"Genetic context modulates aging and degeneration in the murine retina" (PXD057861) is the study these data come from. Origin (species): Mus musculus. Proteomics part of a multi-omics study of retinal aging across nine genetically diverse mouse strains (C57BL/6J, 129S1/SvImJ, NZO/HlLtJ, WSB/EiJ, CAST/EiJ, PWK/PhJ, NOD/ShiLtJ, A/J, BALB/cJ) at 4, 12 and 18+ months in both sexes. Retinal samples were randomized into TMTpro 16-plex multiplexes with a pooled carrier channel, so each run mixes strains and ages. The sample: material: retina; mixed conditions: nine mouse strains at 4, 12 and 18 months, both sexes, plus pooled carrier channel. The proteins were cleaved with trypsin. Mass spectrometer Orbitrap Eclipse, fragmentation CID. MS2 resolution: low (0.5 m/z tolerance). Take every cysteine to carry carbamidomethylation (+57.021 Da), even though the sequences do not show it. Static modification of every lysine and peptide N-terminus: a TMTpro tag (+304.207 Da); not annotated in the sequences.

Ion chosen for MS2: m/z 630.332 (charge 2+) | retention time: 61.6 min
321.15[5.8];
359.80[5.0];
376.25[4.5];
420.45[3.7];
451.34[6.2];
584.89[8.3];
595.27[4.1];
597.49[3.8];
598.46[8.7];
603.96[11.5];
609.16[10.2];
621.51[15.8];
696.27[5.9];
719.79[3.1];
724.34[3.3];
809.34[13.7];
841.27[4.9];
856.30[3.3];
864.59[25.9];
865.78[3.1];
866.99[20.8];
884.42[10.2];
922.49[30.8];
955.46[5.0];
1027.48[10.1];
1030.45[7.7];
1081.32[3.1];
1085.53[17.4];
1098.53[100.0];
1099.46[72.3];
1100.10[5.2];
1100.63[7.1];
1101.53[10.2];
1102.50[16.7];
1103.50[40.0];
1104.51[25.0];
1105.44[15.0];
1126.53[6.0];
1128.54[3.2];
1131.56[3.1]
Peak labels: 451.34 [y3 +LYR]; 724.34 [y5 +CL]; 884.42 [y6 +C]; 376.25 [b1 +A]; 696.27 [b3 +CC]; 809.34 [b4 +L]; 922.49 [b5 +L]; 1085.53 [b6 +Y]; 321.15 [y2-NH3]; 621.51 [precursor-H2O²⁺]
Best hit: ACCLLYR
Assignment confidence: 0.99
Other contenders: none in contention
PTMs: only the fixed ones
Theoretical neutral mass: 1258.6487 Da
Bonds covered: 6 of 6
Cleavage: one end was not made by the enzyme
Order not shown by the fragments: none